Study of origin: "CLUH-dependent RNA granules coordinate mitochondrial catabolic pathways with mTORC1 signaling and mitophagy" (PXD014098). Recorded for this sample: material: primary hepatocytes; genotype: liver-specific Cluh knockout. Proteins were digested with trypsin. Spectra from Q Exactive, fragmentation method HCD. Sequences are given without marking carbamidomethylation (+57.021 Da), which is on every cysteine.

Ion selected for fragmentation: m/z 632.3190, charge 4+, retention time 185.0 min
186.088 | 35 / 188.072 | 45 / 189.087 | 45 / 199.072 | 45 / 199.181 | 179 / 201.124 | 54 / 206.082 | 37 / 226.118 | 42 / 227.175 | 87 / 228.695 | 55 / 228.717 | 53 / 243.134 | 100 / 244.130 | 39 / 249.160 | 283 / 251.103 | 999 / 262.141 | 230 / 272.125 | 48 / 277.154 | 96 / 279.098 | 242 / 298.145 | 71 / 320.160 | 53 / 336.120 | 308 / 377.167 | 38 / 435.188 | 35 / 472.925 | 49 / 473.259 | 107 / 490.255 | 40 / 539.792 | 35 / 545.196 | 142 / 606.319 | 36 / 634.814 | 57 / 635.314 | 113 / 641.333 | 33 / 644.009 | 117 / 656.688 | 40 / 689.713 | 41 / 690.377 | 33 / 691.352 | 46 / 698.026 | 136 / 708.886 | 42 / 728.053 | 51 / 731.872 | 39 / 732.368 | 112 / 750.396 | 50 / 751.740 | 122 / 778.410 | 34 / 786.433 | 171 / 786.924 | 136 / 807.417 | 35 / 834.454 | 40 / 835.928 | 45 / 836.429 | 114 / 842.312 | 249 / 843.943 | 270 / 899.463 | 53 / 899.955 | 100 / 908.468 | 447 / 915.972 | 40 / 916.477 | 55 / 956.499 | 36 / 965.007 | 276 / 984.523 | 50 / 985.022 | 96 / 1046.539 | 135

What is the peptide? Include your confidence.
DYGVYLEDSGHTLRGLFIIDDK, probability 0.99

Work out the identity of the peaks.
  189.087 y3(2+)
  199.181 internal II-CO
  227.175 internal II
  243.134 internal LE
  244.130 y2-H2O
  249.160 internal YL-CO
  251.103 a2
  262.141 y2
  277.154 internal YL
  279.098 b2
  320.160 internal YGV
  336.120 b3
  377.167 y3
  435.188 b4
  490.255 y4
  698.026 y18(3+)
  786.433 y14(2+)
  843.943 y15(2+)
  899.463 y16-H2O(2+)
  899.955 y16-NH3(2+)
  908.468 y16(2+)
  956.499 y17-NH3(2+)
  965.007 y17(2+)
  1046.539 y18(2+)

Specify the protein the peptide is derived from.
Peroxiredoxin-4 (Prdx4, O08807), residues 190 to 211.

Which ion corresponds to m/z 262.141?
The ion at m/z 262.141 is y2, corresponding to the last 2 residues (DK), charge 1+.